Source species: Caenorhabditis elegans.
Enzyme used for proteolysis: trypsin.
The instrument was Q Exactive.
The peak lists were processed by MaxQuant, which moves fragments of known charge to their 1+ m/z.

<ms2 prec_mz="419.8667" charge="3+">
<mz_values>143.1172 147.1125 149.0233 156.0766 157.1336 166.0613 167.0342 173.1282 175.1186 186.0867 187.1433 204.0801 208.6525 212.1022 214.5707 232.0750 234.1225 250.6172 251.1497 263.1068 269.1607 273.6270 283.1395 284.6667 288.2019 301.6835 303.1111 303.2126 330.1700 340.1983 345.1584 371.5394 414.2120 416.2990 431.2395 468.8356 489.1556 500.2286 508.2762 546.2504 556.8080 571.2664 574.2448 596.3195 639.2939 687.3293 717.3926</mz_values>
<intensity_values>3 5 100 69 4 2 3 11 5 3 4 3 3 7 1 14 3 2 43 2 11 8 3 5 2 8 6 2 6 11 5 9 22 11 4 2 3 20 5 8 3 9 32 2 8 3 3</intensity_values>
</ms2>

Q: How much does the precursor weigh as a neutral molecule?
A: Taking the proton mass 1.00728 off the m/z and then multiplying by 3 gives 1256.578 Da.

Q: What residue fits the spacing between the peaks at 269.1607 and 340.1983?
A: Observed 71.0376, residue mass 71.0371, matched to alanine (A).

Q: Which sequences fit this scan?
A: LHYC(+57.02)IAC(+57.02)AIH, probability 99%

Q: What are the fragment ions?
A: 156.0766 -> y1+; 269.1607 -> y2+; 340.1983 -> y3+; 500.2286 -> y4+; 250.6172 -> y4++; 571.2664 -> y5+; 251.1497 -> b2+; 414.2120 -> b3+; 574.2448 -> b4+; 687.3293 -> b5+; 546.2504 -> a4+; 204.0801 -> int AC(+57.02)-CO; 232.0750 -> int AC(+57.02); 303.1111 -> int AC(+57.02)A; 345.1584 -> int C(+57.02)IA

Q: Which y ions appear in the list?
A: y1, y2, y3, y4 and y5.

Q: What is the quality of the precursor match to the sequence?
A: That is an error of -0.9 ppm, since the calculated m/z is 419.8671.

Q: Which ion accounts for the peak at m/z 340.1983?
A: m/z 340.1983 is labelled y3+, which refers to the last 3 residues (AIH), charge 1+.

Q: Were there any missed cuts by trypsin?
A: It has none.